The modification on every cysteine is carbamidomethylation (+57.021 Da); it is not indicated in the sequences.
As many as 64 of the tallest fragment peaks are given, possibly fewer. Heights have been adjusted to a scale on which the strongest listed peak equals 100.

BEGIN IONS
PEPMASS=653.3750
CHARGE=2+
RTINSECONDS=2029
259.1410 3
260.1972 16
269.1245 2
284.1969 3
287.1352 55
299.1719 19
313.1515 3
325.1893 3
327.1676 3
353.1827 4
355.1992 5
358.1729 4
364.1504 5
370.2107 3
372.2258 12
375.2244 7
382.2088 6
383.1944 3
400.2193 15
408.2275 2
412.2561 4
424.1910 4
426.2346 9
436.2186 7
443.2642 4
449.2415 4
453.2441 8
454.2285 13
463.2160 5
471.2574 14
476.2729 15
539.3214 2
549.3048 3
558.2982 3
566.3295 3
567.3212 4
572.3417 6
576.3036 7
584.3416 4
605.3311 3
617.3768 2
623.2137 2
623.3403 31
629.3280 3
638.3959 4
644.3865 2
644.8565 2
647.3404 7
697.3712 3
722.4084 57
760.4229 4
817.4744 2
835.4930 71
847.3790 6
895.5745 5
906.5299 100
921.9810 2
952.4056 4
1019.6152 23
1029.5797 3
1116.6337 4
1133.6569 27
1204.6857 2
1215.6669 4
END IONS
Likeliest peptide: TANLAIVFTDIK (high, 99%)
Elemental formula: C60H100N14O18; Theoretical neutral mass: 1304.7340 Da; Share of listed intensity explained: 81%; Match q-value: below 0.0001; Source protein: Adenylate/guanylate cyclase domain protein (MXAN_4188, Q1D4R0); Location: 21-32; Taxon: Myxococcus xanthus; Precursor neutral mass: 1304.735 Da; Stretches of unproven order: I11-K12
Peak assignments: a3 259.14, y2 260.20, b3-H2O 269.12, int. AIV 284.20, b3 287.14, int. ANL 299.17, int. FTD 364.15, int. ANLA 370.21, a4 372.23, y3 375.22, b4-H2O 382.21, b4-NH3 383.19, b4 400.22, int. NLAI 412.26, a5 443.26, b5-H2O 453.24, b5-NH3 454.23, int. VFTD 463.22, b5 471.26, y4 476.27, b6-H2O 566.33, b6 584.34, y5-H2O 605.33, y5 623.34, parent-NH3 2+ 644.86, y6 722.41, y7-H2O 817.47, y7 835.49, y8 906.53, y9 1019.62, y10-NH3 1116.63, y10 1133.66, y11 1204.69

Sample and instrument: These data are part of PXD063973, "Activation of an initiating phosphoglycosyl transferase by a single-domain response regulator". Sample source (organism): Myxococcus xanthus DK 1622. Sample conditions: strain: DK1622 background; material: cells. Protease used: trypsin. MS/MS on Orbitrap Exploris 480, fragmentation by HCD.